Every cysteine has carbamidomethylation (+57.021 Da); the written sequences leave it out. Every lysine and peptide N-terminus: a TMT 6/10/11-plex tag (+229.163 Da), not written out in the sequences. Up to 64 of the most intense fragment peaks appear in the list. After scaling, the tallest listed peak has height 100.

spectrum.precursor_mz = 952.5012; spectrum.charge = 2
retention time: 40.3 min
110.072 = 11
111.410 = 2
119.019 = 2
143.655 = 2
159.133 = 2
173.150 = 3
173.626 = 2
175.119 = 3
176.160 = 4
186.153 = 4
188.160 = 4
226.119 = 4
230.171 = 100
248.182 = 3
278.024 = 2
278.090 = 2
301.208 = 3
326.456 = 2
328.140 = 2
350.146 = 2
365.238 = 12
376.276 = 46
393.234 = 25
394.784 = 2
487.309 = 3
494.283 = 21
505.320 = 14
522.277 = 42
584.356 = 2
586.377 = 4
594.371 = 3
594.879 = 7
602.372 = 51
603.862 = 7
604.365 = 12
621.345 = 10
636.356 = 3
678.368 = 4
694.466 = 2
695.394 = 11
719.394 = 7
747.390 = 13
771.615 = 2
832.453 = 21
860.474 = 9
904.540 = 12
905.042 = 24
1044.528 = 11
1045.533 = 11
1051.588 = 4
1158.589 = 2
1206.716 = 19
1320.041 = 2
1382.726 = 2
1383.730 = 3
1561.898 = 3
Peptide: YEPQLPDHW(kyn)EK (confidence 90%)
Modified residues: oxidation to kynurenine on W9
Molecular formula: C82[13C]8H132N18[15N]2O25
Calculated mass: 1902.9882 Da
Precursor error: -0.2 ppm
Explained intensity: 64%
Species: Mus musculus
Precursor neutral mass: 1902.988 Da
Order not fixed by the main ion series: P3-Q4, P6-D7
Peak assignments: y1 +K = 376.276, y2 +E = 505.320, y3 +W(kyn) = 695.394, y4 +H = 832.453, y6 +PD = 1044.528, y9 +PQL = 1382.726, b1 +Y = 393.234, b2 +E = 522.277, b4 +PQ = 747.390, b5 +L = 860.474, y2-H2O = 487.309, y3-NH3 = 678.368, a1 = 365.238, a2 = 494.283, a4 = 719.394, int. PQ = 226.119, int. HW(kyn) = 328.140, int. PDH = 350.146, imm(H) = 110.072, tag ion = 230.171, y6 isotope = 1045.533, y9 isotope = 1383.730

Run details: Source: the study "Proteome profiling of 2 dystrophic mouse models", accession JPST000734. The biological material was derived from Mus musculus. The sample: strain: C57BL/6 background; material: tibialis anterior muscle; health: mixed: healthy and Duchenne muscular dystrophy models; time: 16 weeks of age; multiplexed genotypes: wild type, mdx, mdx52 (3 mice each); fraction: IEF fraction 60. Digestion: trypsin. Peptides were fragmented with HCD and the spectra were recorded on Q Exactive.